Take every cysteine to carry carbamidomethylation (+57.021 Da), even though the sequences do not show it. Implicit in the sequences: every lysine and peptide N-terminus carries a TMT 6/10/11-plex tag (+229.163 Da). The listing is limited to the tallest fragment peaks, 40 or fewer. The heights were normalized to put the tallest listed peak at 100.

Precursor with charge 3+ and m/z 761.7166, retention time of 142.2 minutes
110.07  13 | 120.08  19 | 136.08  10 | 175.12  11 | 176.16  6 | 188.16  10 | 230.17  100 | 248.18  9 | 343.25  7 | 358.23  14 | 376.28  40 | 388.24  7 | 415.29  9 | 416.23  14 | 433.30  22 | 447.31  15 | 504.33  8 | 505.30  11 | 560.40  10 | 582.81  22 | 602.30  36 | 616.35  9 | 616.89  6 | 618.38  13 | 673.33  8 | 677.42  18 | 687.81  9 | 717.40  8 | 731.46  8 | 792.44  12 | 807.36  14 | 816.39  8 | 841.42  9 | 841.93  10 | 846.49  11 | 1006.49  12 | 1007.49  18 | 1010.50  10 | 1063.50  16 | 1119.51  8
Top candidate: no reliable match
Precursor neutral mass: 2282.128 Da

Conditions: This one is from Sus scrofa domesticus. Sample conditions: material: lung tissue; tmt mix: control and hydrogen sulfide inhalation lung samples; fraction: fraction 4. Cleaved with trypsin. How were the spectra acquired? On Orbitrap Fusion Lumos, using HCD.